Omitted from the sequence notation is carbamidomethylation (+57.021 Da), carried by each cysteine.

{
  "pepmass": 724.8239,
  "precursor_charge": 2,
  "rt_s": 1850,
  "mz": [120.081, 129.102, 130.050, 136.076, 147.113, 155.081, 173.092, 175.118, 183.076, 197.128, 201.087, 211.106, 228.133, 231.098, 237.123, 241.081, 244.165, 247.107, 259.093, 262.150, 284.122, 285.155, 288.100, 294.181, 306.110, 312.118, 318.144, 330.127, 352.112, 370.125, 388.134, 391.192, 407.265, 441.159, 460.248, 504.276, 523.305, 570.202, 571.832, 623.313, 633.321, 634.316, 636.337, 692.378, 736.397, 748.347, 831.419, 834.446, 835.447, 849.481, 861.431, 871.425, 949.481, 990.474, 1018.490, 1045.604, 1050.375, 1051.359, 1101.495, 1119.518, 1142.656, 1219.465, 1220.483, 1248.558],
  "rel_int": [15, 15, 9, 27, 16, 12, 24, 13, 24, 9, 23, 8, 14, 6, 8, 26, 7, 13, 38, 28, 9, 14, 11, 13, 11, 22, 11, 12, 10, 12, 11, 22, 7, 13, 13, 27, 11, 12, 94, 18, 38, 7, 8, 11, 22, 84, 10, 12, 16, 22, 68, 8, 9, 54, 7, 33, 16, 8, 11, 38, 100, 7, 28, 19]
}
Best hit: EAEEELDELESR (confidence 0.99)
Molecular formula: C58H93N15O28
Mass error: +1.2 ppm
Bonds covered: 10 of 11
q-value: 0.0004
Precursor neutral mass: 1447.633 Da
Peptide ends: one end was not made by the enzyme
Residues whose order the peaks leave open: E1-A2
Ion assignments:
748.347  y6
861.431  y7
990.474  y8
1119.518  y9
633.321  y5
259.093  int. EE
262.150  y2
504.276  y4
241.081  int. EE-H2O
173.092  a2
183.076  b2-H2O
201.087  b2
391.192  y3
312.118  b3-H2O
1248.558  y10
441.159  b4-H2O
175.118  y1
370.125  int. EEE-H2O
330.127  b3
570.202  b5-H2O
388.134  int. EEE
1101.495  y9-H2O
231.098  int. EE-CO

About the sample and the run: The protease used was trypsin. Dissociation method: HCD.